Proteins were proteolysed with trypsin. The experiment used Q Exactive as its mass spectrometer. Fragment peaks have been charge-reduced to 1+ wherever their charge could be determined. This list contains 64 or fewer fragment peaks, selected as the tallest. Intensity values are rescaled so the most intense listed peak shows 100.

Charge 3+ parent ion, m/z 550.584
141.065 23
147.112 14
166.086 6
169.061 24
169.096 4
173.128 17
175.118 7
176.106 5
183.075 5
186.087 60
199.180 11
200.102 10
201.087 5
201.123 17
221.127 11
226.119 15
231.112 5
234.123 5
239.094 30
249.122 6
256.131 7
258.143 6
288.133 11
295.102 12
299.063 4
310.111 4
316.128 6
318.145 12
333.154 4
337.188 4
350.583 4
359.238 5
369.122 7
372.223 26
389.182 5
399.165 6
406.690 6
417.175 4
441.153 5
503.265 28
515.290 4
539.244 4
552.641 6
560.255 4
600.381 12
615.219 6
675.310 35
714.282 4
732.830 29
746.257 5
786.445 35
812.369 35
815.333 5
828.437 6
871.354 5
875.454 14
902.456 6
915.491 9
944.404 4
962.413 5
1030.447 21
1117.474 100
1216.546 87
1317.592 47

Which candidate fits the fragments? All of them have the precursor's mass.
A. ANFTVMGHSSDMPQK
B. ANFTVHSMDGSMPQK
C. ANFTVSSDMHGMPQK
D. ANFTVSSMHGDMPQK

D fits best. For the b and y ions, the match counts are 9 for A, 9 for B, 10 for C and 13 for D.

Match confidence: 99%
Annotation: 147.112: y1 | 372.223: y3 | 503.265: y4 | 675.310: y6 | 812.369: y7 | 406.690: y7++ | 1030.447: y9 | 1117.474: y10 | 1216.546: y11 | 1317.592: y12 | 732.830: y13++ | 186.087: b2 | 333.154: b3 | 258.143: y2-NH3 | 169.061: b2-NH3 | 316.128: b3-NH3 | 417.175: b4-NH3 | 173.128: TV-CO internal | 201.123: TV internal | 221.127: FT-CO internal | 226.119: PQ internal | 231.112: FT-H2O internal | 249.122: FT internal | 310.111: HGD internal | 441.153: MHGD internal